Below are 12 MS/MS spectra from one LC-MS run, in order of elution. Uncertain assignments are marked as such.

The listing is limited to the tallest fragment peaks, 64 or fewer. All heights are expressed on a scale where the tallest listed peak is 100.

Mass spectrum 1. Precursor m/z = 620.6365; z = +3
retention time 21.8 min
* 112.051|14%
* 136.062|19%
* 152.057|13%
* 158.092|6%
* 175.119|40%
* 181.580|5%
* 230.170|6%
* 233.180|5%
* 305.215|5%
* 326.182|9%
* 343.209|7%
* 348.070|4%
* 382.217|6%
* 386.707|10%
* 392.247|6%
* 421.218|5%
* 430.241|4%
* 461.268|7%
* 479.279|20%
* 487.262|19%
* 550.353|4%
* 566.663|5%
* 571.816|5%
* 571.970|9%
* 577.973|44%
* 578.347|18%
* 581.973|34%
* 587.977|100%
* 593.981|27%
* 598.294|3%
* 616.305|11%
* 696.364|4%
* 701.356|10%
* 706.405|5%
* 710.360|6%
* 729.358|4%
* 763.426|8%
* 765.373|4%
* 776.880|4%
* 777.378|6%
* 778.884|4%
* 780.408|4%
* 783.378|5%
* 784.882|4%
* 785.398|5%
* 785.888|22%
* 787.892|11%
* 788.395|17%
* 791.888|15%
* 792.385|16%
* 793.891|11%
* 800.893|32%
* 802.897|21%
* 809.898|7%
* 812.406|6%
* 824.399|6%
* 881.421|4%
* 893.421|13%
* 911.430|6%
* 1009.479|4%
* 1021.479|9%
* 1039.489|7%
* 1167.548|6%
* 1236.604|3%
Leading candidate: [+304.2071]-SSVQGASS[+79.9663]REGSPAR
Confidence in the match: very likely
Could also be: [+304.2071]-SSVQGAS[+79.9663]SREGSPAR (long shot)
Elemental formula: C65[13C]7H124N23[15N]2O30P | Calculated monoisotopic mass: 1858.8859 Da | Error: +0.9 ppm | Observed mass: 1858.888 Da | Residues whose order the peaks leave open: A6-S8, P13-A14
Explained peaks (top candidate): 175.119 = y(1), 343.209 = y(3), 430.241 = y(4), 487.262 = y(5), 616.305 = y(6), 386.707 = y(7)(2+), 392.247 = b(1), 479.279 = b(2), 578.347 = b(3), 706.405 = b(4), 763.426 = b(5), 158.092 = y(1)-17, 326.182 = y(3)-17, 598.294 = y(6)-18, 421.218 = y(8)-98(2+), 461.268 = b(2)-18, 710.360 = b(12)-98(2+), 550.353 = a(3), 587.977 = parent-98(3+), 305.215 = cleaved tag

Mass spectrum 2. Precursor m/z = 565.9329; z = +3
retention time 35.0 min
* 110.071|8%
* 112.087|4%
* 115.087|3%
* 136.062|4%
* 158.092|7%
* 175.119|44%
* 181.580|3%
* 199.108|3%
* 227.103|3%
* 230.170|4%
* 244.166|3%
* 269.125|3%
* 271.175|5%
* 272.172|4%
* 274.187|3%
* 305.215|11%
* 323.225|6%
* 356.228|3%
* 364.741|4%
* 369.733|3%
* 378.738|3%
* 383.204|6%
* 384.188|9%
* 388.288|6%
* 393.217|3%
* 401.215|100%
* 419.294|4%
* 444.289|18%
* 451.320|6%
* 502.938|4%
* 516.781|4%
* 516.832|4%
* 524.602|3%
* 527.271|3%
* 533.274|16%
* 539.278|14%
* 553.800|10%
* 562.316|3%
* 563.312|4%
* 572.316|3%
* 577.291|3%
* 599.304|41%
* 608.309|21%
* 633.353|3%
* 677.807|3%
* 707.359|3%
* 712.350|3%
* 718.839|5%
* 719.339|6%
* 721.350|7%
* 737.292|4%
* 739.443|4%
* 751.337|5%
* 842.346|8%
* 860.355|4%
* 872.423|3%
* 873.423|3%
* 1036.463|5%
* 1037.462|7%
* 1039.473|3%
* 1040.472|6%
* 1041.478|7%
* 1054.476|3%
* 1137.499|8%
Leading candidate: [+304.2071]-RPPTPC[+57.0215]S[+79.9663]DPER
Confidence in the match: toss-up
Could also be: [+304.2071]-RPPT[+79.9663]PC[+57.0215]SDPER (long shot)
Observed mass: 1694.777 Da
Explained peaks (top candidate): 175.119 = y(1), 401.215 = y(3), 378.738 = b(4)(2+), 158.092 = y(1)-17, 383.204 = y(3)-18, 384.188 = y(3)-17, 842.346 = y(7)-98, 1137.499 = y(10)-98, 271.175 = b(2)-17(2+), 739.443 = b(4)-17, 369.733 = b(4)-18(2+), 599.304 = b(8)-98(2+), 712.350 = b(10)-98(2+), 533.274 = parent-98(3+), 199.108 = int(PT), 227.103 = int(PE), 112.087 = R-17 immonium, 305.215 = cleaved tag

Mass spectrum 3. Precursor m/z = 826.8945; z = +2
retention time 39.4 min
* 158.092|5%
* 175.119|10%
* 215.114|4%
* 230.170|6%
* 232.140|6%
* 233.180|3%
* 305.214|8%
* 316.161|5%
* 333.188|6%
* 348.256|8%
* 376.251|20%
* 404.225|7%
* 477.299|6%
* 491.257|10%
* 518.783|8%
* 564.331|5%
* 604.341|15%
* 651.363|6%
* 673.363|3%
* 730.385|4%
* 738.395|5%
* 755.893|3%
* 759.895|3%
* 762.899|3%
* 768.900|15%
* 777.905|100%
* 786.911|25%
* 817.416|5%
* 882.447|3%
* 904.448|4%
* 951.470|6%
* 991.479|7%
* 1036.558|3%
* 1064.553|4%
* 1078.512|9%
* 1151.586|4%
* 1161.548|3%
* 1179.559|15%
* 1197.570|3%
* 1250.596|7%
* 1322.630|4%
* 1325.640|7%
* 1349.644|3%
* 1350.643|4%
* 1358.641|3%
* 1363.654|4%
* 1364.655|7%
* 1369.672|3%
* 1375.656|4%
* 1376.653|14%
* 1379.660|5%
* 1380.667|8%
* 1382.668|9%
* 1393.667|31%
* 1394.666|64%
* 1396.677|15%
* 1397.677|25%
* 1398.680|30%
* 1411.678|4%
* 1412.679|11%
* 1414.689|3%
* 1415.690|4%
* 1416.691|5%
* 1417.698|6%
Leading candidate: [+304.2071]-ATSSSSGS[+79.9663]LSATGR
Confidence in the match: near certain
Elemental formula: C56[13C]7H111N18[15N]2O29P | Calculated monoisotopic mass: 1651.7739 Da | Error: +0.3 ppm | Observed mass: 1651.774 Da | Residues whose order the peaks leave open: S6-G7
Explained peaks: 175.119 = y(1), 232.140 = y(2), 333.188 = y(3), 404.225 = y(4), 491.257 = y(5), 604.341 = y(6), 376.251 = b(1), 477.299 = b(2), 564.331 = b(3), 651.363 = b(4), 738.395 = b(5), 882.447 = b(7), 158.092 = y(1)-17, 215.114 = y(2)-17, 316.161 = y(3)-17, 673.363 = y(7)-98, 730.385 = y(8)-98, 817.416 = y(9)-98, 904.448 = y(10)-98, 991.479 = y(11)-98, 1078.512 = y(12)-98, 1179.559 = y(13)-98, 951.470 = b(8)-98, 1064.553 = b(9)-98, 1151.586 = b(10)-98, 348.256 = a(1), 777.905 = parent-98(2+), 305.214 = cleaved tag

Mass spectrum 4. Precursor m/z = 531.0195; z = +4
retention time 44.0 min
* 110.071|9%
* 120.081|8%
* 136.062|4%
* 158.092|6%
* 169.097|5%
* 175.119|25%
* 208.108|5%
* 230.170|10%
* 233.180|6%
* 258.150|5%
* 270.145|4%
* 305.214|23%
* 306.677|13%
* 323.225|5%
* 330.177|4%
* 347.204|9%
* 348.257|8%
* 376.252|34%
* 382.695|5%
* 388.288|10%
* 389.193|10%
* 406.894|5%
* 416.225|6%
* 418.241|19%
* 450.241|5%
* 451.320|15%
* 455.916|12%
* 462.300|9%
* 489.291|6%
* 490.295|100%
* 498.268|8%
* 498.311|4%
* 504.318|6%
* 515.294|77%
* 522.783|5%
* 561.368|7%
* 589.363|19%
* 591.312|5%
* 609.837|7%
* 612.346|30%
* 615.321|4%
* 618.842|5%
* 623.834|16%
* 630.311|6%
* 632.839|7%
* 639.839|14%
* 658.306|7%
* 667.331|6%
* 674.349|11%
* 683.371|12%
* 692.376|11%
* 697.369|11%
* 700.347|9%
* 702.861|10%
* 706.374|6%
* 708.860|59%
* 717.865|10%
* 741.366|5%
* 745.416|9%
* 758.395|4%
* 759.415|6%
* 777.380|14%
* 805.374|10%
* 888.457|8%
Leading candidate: [+304.2071]-ANVSS[+79.9663]PHREFPPATAR
Confidence in the match: very likely
Elemental formula: C83[13C]7H143N26[15N]2O29P | Calculated monoisotopic mass: 2120.0489 Da | Error: +0.0 ppm | Observed mass: 2120.049 Da | Residues whose order the peaks leave open: S4-S5, T14-A15
Explained peaks: 175.119 = y(1), 347.204 = y(3), 418.241 = y(4), 515.294 = y(5), 258.150 = y(5)(2+), 612.346 = y(6), 306.677 = y(6)(2+), 759.415 = y(7), 888.457 = y(8), 522.783 = y(9)(2+), 591.312 = y(10)(2+), 639.839 = y(11)(2+), 376.252 = b(1), 490.295 = b(2), 589.363 = b(3), 158.092 = y(1)-17, 330.177 = y(3)-17, 498.268 = y(5)-17, 674.349 = y(12)-98(2+), 717.865 = y(13)-98(2+), 745.416 = b(5)-98, 632.839 = b(9)-98(2+), 706.374 = b(10)-98(2+), 348.257 = a(1), 462.300 = a(2), 561.368 = a(3), 169.097 = int(PA), 270.145 = int(PAT), 667.331 = int(PHREF), 110.071 = H immonium, 120.081 = F immonium, 305.214 = cleaved tag

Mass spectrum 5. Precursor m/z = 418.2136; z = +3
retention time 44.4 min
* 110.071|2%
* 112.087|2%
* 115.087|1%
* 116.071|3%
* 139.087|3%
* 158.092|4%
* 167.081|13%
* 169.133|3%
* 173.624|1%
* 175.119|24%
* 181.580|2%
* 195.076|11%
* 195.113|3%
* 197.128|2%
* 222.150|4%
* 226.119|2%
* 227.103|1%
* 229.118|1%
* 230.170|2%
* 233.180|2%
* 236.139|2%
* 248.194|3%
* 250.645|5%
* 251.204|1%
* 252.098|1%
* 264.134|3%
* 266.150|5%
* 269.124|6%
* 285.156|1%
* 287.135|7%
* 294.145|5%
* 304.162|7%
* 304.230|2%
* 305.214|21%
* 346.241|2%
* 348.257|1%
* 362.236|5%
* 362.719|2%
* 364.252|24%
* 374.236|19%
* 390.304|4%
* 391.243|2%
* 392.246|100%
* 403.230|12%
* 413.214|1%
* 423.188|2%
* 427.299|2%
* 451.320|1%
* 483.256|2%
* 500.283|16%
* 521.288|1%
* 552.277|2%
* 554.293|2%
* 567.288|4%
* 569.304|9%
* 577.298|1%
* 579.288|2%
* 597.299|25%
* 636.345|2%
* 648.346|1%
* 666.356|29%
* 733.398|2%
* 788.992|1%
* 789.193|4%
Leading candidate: [+304.2071]-SPPS[+79.9663]PVER
Confidence in the match: near certain
Elemental formula: C45[13C]7H87N12[15N]2O19P | Calculated monoisotopic mass: 1251.6185 Da | Error: +0.4 ppm | Observed mass: 1251.619 Da | Residues whose order the peaks leave open: P2-S4
Explained peaks: 175.119 = y(1), 304.162 = y(2), 403.230 = y(3), 500.283 = y(4), 250.645 = y(4)(2+), 392.246 = b(1), 158.092 = y(1)-17, 287.135 = y(2)-17, 483.256 = y(4)-17, 569.304 = y(5)-98, 285.156 = y(5)-98(2+), 666.356 = y(6)-98, 364.252 = a(1), 169.133 = int(PV-28), 195.113 = int(PP), 197.128 = int(PV), 229.118 = int(VE), 112.087 = R-17 immonium, 305.214 = cleaved tag

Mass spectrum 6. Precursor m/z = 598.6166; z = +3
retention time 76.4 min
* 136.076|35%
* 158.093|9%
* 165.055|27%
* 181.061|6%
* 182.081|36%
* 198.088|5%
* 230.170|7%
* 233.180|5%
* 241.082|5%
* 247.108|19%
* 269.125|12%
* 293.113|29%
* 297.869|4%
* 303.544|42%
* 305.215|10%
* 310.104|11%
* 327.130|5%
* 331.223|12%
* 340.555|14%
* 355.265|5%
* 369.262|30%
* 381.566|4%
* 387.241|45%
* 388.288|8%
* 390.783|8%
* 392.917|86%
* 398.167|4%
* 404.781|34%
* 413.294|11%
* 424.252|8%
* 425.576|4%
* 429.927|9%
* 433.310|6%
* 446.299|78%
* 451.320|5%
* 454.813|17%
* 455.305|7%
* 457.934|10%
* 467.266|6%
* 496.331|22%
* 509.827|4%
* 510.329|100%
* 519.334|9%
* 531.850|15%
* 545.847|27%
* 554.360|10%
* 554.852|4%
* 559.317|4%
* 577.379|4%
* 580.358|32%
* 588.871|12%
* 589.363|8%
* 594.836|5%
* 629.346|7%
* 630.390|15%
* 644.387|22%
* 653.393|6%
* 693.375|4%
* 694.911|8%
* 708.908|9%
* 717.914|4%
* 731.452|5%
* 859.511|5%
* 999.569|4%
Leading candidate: [+304.2071]-K[+304.2071]AT[+79.9663]QAS[+79.9663]QEY
Confidence in the match: near certain
Elemental formula: C59[13C]14H120N14[15N]4O29P2 | Calculated monoisotopic mass: 1792.8295 Da | Error: -0.8 ppm | Observed mass: 1792.828 Da | Residues whose order the peaks leave open: T3-Q4, S6-E8
Explained peaks: 182.081 = y(1), 369.262 = b(1)(2+), 404.781 = b(2)(2+), 559.317 = b(4)(2+), 594.836 = b(5)(2+), 293.113 = y(2)-18, 446.299 = b(3)-98(2+), 510.329 = b(4)-98(2+), 545.847 = b(5)-98(2+), 629.346 = b(6)-98(2+), 693.375 = b(7)-98(2+), 136.076 = Y immonium, 305.215 = cleaved tag

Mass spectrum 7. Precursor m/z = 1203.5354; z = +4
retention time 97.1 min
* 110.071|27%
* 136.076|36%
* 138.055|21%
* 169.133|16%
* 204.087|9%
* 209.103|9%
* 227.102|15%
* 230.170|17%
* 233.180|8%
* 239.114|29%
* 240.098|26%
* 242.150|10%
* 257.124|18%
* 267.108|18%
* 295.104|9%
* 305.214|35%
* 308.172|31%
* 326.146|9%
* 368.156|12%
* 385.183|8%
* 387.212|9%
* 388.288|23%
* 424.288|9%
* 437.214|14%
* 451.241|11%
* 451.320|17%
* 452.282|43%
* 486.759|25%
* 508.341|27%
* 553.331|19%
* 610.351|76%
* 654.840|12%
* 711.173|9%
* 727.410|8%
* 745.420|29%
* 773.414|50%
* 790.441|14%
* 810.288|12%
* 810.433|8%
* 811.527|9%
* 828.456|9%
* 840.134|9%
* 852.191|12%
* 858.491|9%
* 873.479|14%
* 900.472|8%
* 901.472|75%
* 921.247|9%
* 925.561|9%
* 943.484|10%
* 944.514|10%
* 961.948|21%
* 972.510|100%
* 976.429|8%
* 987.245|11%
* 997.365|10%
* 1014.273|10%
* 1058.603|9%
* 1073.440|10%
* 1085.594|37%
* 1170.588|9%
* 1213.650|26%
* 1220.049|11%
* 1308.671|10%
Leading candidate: [+304.2071]-FTGYQAIQQQSSSETEGEGGNTADAS[+79.9663]SEEEGDRVEEDGK[+304.2071]
Confidence in the match: long shot
Could also be: [+304.2071]-FTGYQAIQQQSSSETEGEGGNTADASS[+79.9663]EEEGDRVEEDGK[+304.2071] (long shot)
Observed mass: 4810.112 Da
Explained peaks (top candidate): 451.320 = y(1), 508.341 = y(2), 1308.671 = y(9), 654.840 = y(9)(2+), 452.282 = b(1), 553.331 = b(2), 610.351 = b(3), 773.414 = b(4), 901.472 = b(5), 972.510 = b(6), 1085.594 = b(7), 1213.650 = b(8), 961.948 = y(15)-98(2+), 424.288 = a(1), 745.420 = a(4), 873.479 = a(5), 944.514 = a(6), 242.150 = int(IQ), 257.124 = int(QQ), 385.183 = int(QQQ), 136.076 = Y immonium, 305.214 = cleaved tag

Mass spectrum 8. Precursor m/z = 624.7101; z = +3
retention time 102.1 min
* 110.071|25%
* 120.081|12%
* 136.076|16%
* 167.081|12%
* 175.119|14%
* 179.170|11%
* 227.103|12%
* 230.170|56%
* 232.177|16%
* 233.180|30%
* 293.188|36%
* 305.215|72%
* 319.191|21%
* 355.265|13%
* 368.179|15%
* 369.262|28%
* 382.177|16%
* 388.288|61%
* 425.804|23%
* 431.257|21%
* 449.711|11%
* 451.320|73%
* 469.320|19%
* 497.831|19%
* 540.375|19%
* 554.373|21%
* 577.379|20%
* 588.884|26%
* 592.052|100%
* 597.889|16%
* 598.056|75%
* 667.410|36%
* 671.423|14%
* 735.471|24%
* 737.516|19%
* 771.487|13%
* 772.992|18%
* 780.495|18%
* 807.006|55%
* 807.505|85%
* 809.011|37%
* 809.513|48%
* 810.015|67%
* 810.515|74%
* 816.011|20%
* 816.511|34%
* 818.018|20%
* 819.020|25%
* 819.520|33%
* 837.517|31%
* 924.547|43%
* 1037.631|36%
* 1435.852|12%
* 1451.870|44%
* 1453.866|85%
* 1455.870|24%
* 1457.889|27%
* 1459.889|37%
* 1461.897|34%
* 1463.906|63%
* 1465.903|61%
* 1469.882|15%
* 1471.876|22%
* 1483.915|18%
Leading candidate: [+304.2071]-K[+304.2071]IVASFS[+79.9663]K[+304.2071]
Confidence in the match: very likely
Elemental formula: C65[13C]21H146N13[15N]6O23P | Calculated monoisotopic mass: 1871.1103 Da | Error: -1.0 ppm | Observed mass: 1871.108 Da | Residues whose order the peaks leave open: V3-S5, F6-S7
Explained peaks: 451.320 = y(1), 737.516 = b(1), 369.262 = b(1)(2+), 425.804 = b(2)(2+), 554.373 = b(5)(2+), 667.410 = y(3)-98, 924.547 = y(6)-98, 1037.631 = y(7)-98, 592.052 = parent-98(3+), 120.081 = F immonium, 305.215 = cleaved tag

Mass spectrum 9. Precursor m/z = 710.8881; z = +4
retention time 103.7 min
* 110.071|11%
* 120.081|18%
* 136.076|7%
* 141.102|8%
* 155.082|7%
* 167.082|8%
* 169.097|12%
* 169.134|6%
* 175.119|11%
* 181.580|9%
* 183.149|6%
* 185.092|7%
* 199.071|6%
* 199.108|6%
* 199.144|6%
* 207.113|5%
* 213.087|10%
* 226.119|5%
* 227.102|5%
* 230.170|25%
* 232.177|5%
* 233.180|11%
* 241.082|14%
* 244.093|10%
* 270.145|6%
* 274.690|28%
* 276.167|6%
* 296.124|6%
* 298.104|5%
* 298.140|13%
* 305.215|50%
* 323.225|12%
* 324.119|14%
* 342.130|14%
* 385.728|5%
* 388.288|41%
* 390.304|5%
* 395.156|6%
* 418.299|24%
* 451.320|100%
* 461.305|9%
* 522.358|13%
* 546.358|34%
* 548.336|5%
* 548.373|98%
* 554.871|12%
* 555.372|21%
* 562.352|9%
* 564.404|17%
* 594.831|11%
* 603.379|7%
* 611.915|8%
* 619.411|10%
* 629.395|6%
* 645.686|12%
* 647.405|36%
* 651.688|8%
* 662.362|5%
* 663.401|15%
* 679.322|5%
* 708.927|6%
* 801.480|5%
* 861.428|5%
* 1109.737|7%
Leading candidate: [+304.2071]-LQTPGGGS[+79.9663]K[+304.2071]TSLSFQDPK[+304.2071]
Confidence in the match: likely
Could also be: [+304.2071]-LQTPGGGSK[+304.2071]TS[+79.9663]LSFQDPK[+304.2071] (long shot); [+304.2071]-LQTPGGGSK[+304.2071]TSLS[+79.9663]FQDPK[+304.2071] (long shot); [+304.2071]-LQTPGGGSK[+304.2071]T[+79.9663]SLSFQDPK[+304.2071] (long shot)
Observed mass: 2839.523 Da
Explained peaks (top candidate): 451.320 = y(1), 548.373 = y(2), 274.690 = y(2)(2+), 663.401 = y(3), 418.299 = b(1), 546.358 = b(2), 647.405 = b(3), 801.480 = b(5), 629.395 = b(3)-18, 708.927 = b(9)-98(2+), 390.304 = a(1), 619.411 = a(3), 155.082 = int(PG), 185.092 = int(DP-28), 199.108 = int(TP), 213.087 = int(DP), 244.093 = int(QD), 120.081 = F immonium, 305.215 = cleaved tag

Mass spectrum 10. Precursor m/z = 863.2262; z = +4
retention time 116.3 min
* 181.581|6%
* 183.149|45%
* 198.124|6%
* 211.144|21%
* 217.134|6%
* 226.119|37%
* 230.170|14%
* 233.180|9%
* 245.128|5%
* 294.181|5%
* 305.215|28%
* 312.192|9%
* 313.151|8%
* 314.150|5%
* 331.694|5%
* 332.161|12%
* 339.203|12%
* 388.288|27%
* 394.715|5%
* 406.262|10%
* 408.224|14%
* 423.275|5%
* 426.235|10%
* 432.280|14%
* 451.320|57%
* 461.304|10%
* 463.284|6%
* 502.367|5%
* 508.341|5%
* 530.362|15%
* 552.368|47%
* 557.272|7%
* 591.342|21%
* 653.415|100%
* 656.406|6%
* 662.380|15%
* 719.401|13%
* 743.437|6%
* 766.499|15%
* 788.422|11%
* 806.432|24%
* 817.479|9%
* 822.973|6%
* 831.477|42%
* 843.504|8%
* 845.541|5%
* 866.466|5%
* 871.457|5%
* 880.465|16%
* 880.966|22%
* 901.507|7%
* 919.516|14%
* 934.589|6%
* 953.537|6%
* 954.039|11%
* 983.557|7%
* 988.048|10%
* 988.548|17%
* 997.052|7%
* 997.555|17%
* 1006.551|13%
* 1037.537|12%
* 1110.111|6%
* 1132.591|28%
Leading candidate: [+304.2071]-TGQAGSLSGS[+79.9663]PK[+304.2071]PFSPQLSAPITTK[+304.2071]
Confidence in the match: near certain
Elemental formula: C132[13C]21H253N32[15N]6O48P | Calculated monoisotopic mass: 3448.8789 Da | Error: -0.9 ppm | Observed mass: 3448.876 Da | Residues whose order the peaks leave open: G9-K12, P13-S19
Explained peaks: 451.320 = y(1), 552.368 = y(2), 653.415 = y(3), 766.499 = y(4), 432.280 = y(5)(2+), 934.589 = y(6), 406.262 = b(1), 463.284 = b(2), 591.342 = b(3), 662.380 = b(4), 719.401 = b(5), 806.432 = b(6), 919.516 = b(7), 1006.551 = b(8), 880.465 = b(12)(2+), 845.541 = y(5)-18, 423.275 = y(5)-18(2+), 788.422 = b(6)-18, 901.507 = b(7)-18, 988.548 = b(8)-18, 1132.591 = b(10)-98, 831.477 = b(12)-98(2+), 871.457 = b(12)-18(2+), 953.537 = b(14)-98(2+), 997.052 = b(15)-98(2+), 1037.537 = b(15)-17(2+), 183.149 = int(PI-28), 198.124 = int(PQ-28), 211.144 = int(PI), 217.134 = int(PF-28), 226.119 = int(PQ), 245.128 = int(PF), 294.181 = int(PIT-18), 312.192 = int(PIT), 313.151 = int(SPQ), 314.150 = int(PFS-18), 332.161 = int(PFS), 339.203 = int(PQL), 426.235 = int(SPQL), 502.367 = int(PK[+304.2071]-28), 530.362 = int(PK[+304.2071]), 557.272 = int(PFSPQ), 305.215 = cleaved tag, 880.966 = b(12)(2+) 13C, 954.039 = b(14)-98(2+) 13C

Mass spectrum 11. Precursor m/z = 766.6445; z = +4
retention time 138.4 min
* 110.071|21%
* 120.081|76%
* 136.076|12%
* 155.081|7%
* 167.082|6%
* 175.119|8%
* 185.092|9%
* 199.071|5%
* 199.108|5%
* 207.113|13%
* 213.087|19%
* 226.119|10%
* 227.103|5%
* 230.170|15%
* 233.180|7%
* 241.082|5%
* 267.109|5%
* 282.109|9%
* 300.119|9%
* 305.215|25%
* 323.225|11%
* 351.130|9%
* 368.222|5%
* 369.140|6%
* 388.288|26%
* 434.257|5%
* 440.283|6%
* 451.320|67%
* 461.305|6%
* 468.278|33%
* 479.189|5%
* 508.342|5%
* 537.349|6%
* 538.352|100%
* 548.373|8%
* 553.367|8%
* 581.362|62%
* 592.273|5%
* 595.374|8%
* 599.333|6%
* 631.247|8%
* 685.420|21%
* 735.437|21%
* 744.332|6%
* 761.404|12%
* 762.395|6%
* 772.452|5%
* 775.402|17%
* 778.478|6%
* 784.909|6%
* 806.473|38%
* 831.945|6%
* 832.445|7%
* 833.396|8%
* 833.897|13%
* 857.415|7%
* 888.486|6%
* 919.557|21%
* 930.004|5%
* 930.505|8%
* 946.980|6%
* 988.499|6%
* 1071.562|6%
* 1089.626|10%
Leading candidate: [+304.2071]-YLPGAITS[+79.9663]PDEHILTPDSSFSK[+304.2071]
Confidence in the match: likely
Could also be: [+304.2071]-YLPGAIT[+79.9663]SPDEHILTPDSSFSK[+304.2071] (long shot); [+304.2071]-YLPGAITSPDEHILT[+79.9663]PDSSFSK[+304.2071] (long shot)
Observed mass: 3062.549 Da
Explained peaks (top candidate): 451.320 = y(1), 538.352 = y(2), 685.420 = y(3), 772.452 = y(4), 1071.562 = y(7), 468.278 = b(1), 581.362 = b(2), 735.437 = b(4), 806.473 = b(5), 919.557 = b(6), 833.396 = b(12)(2+), 1089.626 = b(8)-98, 440.283 = a(1), 553.367 = a(2), 778.478 = a(5), 762.395 = parent-17(4+), 155.081 = int(PG), 185.092 = int(PD-28), 199.108 = int(TP), 213.087 = int(PD), 226.119 = int(PGA), 267.109 = int(EH), 282.109 = int(PDS-18), 300.119 = int(PDS), 479.189 = int(ITS[+79.9663]P), 592.273 = int(PDEHI), 110.071 = H immonium, 120.081 = F immonium, 136.076 = Y immonium, 305.215 = cleaved tag, 833.897 = b(12)(2+) 13C

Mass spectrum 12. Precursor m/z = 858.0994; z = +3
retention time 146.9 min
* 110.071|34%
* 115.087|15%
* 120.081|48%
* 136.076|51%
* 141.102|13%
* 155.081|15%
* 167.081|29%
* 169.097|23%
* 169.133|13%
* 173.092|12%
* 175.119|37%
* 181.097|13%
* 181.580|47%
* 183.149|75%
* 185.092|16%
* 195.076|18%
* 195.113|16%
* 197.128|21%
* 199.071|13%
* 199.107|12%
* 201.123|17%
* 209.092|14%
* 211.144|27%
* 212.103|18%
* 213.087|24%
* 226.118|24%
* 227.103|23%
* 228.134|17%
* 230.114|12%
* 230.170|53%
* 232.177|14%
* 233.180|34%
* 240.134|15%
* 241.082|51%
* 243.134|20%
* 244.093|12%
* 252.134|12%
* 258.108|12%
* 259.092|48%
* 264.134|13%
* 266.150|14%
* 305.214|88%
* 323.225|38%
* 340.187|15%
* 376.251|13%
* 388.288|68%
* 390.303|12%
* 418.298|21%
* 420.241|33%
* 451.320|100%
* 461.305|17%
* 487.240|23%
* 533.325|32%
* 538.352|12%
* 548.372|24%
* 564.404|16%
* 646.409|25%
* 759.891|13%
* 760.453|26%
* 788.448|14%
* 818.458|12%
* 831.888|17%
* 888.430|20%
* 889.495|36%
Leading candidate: [+304.2071]-DLLNELES[+79.9663]PK[+304.2071]EEPIEE
Confidence in the match: very likely
Elemental formula: C97[13C]14H181N20[15N]4O42P | Calculated monoisotopic mass: 2571.2854 Da | Error: -3.5 ppm | Observed mass: 2571.276 Da | Residues whose order the peaks leave open: L6-E12, P13-E16
Explained peaks: 487.240 = y(4), 420.241 = b(1), 533.325 = b(2), 646.409 = b(3), 760.453 = b(4), 889.495 = b(5), 259.092 = y(2)-18, 305.214 = cleaved tag

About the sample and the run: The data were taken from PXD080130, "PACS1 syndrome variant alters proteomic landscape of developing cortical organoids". Derived from Homo sapiens. Sample conditions: material: cortical organoids. Enzyme used for proteolysis: trypsin. Instrument: Orbitrap Fusion Lumos; fragmentation: HCD.